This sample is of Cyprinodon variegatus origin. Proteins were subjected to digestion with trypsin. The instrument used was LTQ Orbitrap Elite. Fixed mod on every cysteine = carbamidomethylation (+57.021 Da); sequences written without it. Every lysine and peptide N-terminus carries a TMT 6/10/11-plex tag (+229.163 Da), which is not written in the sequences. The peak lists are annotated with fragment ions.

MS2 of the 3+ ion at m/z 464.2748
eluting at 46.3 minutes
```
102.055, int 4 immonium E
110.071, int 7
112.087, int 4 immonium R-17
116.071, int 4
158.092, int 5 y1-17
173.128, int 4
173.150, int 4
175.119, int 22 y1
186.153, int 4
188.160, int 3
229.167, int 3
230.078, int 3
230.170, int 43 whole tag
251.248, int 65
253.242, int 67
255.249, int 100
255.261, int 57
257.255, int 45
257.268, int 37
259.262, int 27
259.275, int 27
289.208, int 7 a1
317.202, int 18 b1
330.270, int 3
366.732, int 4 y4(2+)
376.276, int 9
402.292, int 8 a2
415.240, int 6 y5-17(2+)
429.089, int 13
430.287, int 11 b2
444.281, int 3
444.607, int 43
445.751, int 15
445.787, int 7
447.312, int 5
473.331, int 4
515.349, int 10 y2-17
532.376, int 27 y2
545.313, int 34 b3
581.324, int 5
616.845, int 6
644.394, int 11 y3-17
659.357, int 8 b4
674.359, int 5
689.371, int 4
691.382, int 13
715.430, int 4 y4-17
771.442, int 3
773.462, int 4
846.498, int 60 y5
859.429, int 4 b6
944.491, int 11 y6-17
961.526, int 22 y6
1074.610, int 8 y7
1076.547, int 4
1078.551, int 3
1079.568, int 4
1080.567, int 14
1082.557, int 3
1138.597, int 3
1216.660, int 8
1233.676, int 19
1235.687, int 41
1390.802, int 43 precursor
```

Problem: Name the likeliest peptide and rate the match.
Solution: SIN(+0.98)NAEKR
Assignment confidence: 99%

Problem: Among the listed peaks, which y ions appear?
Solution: y1, y2, y4, y5, y6 and y7.